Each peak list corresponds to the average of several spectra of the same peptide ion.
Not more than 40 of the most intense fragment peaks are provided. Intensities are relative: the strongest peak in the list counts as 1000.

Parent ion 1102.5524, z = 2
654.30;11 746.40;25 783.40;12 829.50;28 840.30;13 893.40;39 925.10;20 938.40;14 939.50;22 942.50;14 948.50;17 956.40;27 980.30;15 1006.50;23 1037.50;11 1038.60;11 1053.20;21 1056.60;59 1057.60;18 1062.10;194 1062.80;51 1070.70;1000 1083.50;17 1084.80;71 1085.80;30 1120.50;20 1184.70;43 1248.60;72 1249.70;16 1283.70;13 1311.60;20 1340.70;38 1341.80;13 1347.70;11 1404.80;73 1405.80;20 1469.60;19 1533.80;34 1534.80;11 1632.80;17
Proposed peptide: NLQSEVEGVKNIM[Oxidation]TQNVER
ID confidence: 99%
PTMs: oxidation on M13
Molecular formula: C90H154N28O34S
Cleavages seen: 6 of 18
Order not fixed by the main ion series: N1-V6, G8-V9, K10-N11, T14-R19
Peak identities:
mz,ion
654.30,b6-NH3
746.40,y6
829.50,a8
893.40,y7
938.40,b9-H2O
939.50,b9-NH3
956.40,b9
1006.50,y8
1056.60,a10
1248.60,y10
1249.70,y10+i
1311.60,b12
1404.80,y12
1405.80,y12+i
1533.80,y13
1534.80,y13+i

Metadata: Organism of origin: Rattus norvegicus. Fragmentation type: CID. Expect fragment mass errors of up to 0.5 m/z.